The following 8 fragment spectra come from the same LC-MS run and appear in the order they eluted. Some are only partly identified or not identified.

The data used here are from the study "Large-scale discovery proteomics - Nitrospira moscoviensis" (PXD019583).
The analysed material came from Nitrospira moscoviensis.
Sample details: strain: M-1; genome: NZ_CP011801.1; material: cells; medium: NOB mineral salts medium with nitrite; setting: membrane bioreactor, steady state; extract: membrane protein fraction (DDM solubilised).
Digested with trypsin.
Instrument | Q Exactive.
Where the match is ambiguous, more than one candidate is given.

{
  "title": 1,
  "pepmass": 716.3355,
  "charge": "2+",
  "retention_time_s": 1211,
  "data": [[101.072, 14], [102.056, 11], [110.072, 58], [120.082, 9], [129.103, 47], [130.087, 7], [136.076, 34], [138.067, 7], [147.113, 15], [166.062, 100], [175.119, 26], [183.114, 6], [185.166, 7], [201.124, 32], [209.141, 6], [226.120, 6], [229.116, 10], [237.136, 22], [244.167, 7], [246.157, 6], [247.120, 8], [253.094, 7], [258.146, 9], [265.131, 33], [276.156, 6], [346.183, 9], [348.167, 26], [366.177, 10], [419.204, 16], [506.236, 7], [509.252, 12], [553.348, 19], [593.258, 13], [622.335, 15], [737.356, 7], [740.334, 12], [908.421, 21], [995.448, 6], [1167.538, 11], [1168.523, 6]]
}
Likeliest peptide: [+27.9949]-HVTASPAFGMEEK
How sure: 90%
Also possible: none close
Precursor mass error: +4.5 ppm | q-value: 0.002 | Protein's organism: Nitrospira moscoviensis
Ion assignments:
ion	m/z
b1	166.06
H immonium	110.07
y1-18	129.10
b2	265.13
internal VT	201.12
b3-18	348.17
a2	237.14
y8	908.42
b4-18	419.20
y1	147.11
y5	593.26
y6	740.33
E immonium	102.06
y11	1167.54
b3	366.18
y2-18	258.15
F immonium	120.08
b2-18	247.12
b5-18	506.24
y1-17	130.09
a1	138.07
y9	995.45
y2	276.16
internal VT-18	183.11

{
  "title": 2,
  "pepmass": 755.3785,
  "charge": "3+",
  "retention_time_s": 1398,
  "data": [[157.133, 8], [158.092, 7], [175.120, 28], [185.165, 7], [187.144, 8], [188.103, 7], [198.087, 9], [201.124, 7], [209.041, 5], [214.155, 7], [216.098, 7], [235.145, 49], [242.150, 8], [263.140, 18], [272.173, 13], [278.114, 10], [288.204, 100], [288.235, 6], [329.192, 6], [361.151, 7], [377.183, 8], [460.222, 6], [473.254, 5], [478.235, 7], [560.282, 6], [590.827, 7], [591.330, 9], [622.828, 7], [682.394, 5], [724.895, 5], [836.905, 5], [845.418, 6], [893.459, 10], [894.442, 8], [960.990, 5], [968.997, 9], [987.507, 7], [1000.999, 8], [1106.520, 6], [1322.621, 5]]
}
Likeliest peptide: VYNTIQQGDLRNDVM[+15.9949]PDLR with an M+1 precursor
How sure: 90%
Also possible: none close
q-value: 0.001 | Protein's organism: Nitrospira moscoviensis
Ion assignments:
ion	m/z
y2	288.20
a2	235.15
y1	175.12
b2	263.14
internal YN	278.11
y15(2+)	893.46
internal NT-18	198.09
y17-64(2+)	969.00
y10-64(2+) iso1	591.33
b3	377.18
internal IQ	242.15
y17(2+)	1001.00
y1-17	158.09
internal IQ-28	214.16
internal NT	216.10
y10(2+)	622.83
b4	478.24
internal NT-28	188.10
y10-64(2+)	590.83
b4-18	460.22
y14(2+)	836.91
y6-64	682.39

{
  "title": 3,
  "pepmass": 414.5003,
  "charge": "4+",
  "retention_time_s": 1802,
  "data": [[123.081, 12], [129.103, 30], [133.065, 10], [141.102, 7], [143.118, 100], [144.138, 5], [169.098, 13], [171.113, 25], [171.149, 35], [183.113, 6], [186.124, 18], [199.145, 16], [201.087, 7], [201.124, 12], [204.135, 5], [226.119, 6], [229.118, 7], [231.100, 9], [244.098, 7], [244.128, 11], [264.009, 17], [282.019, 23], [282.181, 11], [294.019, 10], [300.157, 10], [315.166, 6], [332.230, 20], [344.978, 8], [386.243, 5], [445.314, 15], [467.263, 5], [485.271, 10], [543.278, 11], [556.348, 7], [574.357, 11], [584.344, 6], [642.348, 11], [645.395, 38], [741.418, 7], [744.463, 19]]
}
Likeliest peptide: GIDKAVEVVVAELK[+57.0215]K
How sure: 50%
Also possible: GIDKAVEVVVAELKK[+57.0215] (prob. 20%)
These differ only in where the modification sits.
Ion assignments for the first candidate:
ion	m/z
a2	143.12
y5	645.40
internal VV-28	171.15
y1-18	129.10
b2	171.11
y2	332.23
y6	744.46
internal VV	199.15
y3	445.31
internal ID-28	201.12
internal DK	244.13
y4	574.36
b5	485.27
internal AVE	300.16
y4-18	556.35
internal ID	229.12
internal AE	201.09
b6	584.34
internal DKA	315.17
b5-18	467.26

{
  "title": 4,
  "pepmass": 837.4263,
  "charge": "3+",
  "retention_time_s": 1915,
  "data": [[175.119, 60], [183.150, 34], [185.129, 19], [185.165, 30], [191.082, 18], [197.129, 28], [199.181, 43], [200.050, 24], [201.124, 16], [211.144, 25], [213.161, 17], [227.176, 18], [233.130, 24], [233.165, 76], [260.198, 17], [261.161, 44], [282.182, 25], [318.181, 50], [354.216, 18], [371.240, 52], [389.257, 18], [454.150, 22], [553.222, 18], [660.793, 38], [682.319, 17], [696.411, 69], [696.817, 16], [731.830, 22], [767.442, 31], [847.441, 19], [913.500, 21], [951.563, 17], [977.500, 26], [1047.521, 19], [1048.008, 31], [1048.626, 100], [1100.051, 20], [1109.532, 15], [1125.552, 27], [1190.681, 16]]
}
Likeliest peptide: FLGVAAEEPAPAEAAPLAAPVEPVR, carrying a calcium ion in place of two protons (+37.947 Da) at an undetermined site
How sure: 40%
Also possible: none close
Ion assignments:
ion	m/z
y10	1048.63
a2	233.17
y6	696.41
y1	175.12
y3	371.24
b3	318.18
b2	261.16
internal PL-28	183.15
y7	767.44
internal PV	197.13
y23(2+)	1125.55
internal PL	211.14
internal APL	282.18
internal LA	185.13
y21(2+)	1047.52
y17(2+)	847.44
y3-17	354.22
y9	951.56
y12	1190.68

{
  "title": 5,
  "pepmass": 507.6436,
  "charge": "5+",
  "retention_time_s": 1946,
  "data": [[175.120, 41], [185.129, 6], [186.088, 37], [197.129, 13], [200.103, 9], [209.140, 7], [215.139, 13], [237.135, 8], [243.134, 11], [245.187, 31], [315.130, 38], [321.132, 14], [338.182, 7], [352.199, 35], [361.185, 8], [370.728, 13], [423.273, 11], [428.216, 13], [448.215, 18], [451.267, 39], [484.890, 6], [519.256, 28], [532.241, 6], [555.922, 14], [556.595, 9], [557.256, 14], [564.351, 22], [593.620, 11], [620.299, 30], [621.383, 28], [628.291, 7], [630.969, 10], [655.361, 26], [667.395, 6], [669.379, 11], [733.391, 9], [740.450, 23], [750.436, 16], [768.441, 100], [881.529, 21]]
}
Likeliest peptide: NAELEAQLAAAHSEASGLLTASGER and a calcium ion in place of two protons (+37.947 Da), position not fixed by the fragments
How sure: 90%
Also possible: none close
Protein's organism: Nitrospira moscoviensis
Ion assignments:
ion	m/z
y1	175.12
b3	315.13
b2	186.09
y6	620.30
y5	519.26
y4	448.22
b5	557.26
y17(3+)	555.92
b4	428.22
y18(3+)	593.62
y7	733.39
y3	361.19
b6	628.29
y16(3+)	532.24
y14(3+)	484.89

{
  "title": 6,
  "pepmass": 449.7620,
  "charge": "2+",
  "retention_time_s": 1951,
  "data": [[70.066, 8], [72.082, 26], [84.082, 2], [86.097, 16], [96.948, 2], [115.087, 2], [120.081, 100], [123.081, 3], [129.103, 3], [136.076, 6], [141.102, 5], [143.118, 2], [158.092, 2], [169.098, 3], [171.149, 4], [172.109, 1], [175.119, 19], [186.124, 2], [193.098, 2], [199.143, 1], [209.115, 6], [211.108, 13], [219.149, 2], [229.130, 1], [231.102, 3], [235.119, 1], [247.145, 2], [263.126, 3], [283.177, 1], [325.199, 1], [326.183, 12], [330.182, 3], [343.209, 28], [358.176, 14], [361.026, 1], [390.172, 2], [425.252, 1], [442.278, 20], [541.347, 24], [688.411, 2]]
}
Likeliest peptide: IN[-17.0265]FVVPAR
How sure: 75%
Also possible: none close
Ion assignments:
ion	m/z
F immonium	120.08
y3	343.21
V immonium	72.08
y5	541.35
y4	442.28
y1	175.12
L/I immonium	86.10
b3	358.18
b2	211.11
y3-17	326.18
P immonium	70.07
internal PA-28	141.10
internal VV-28	171.15
internal PA	169.10
a3	330.18
b2-18	193.10
y6	688.41
internal FV-28	219.15
y1-17	158.09
internal FV	247.15
y2-17	229.13
y4-17	425.25
y3-18	325.20
internal VV	199.14

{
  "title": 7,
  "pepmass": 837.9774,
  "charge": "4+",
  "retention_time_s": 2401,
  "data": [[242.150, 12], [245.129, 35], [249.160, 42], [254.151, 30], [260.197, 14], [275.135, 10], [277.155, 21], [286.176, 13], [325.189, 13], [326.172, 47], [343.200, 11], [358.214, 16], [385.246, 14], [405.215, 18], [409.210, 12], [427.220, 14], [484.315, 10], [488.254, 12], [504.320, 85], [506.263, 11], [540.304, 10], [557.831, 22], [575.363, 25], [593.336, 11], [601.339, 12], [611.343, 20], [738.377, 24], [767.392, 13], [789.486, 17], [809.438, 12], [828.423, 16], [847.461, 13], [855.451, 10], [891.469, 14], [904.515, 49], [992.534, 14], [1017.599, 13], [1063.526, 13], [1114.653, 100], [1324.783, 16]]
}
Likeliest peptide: YLQTLVEIAAEKNSTTIFPIPIDTLAPFIK with an M+2 precursor
How sure: 85%
Also possible: none close
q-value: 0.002 | Protein's organism: Nitrospira moscoviensis
Ion assignments:
ion	m/z
y10	1114.65
y4	504.32
y8	904.52
internal PID	326.17
a2	249.16
internal FP	245.13
y5	575.36
y10(2+)	557.83
b2	277.16
internal PIDTLA	611.34
b3	405.22
y7	789.49
y12	1324.78
internal IFP	358.21
internal PIDT	427.22
y2	260.20
b7	847.46
internal LQT-18	325.19
internal TLA	286.18
y9	1017.60
b4-18	488.25
internal LQ	242.15
b5-18	601.34
internal LQT	343.20
b4	506.26
internal PIDTL	540.30

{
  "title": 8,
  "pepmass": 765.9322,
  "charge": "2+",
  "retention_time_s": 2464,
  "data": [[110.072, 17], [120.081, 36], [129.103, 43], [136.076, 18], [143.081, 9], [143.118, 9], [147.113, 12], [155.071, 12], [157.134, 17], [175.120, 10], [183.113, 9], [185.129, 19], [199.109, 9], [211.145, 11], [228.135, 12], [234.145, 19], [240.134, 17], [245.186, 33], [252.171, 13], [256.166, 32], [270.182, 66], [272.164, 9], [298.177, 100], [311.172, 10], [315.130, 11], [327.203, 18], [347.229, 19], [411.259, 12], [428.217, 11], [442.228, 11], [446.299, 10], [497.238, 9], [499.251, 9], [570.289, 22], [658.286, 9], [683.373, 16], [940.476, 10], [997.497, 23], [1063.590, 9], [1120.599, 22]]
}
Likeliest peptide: [+27.9949]-LGVIGGAFDNLVLSK
How sure: 85%
Also possible: none close
Precursor mass error: +2.9 ppm | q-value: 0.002 | Protein's organism: Nitrospira moscoviensis
Ion assignments:
ion	m/z
b3	298.18
a3	270.18
y1-18	129.10
F immonium	120.08
y11	1120.60
y3	347.23
y2	234.15
internal NLV	327.20
internal NL	228.14
y1	147.11
b4	411.26
internal DNLV	442.23
y4	446.30
b2	199.11
y10	1063.59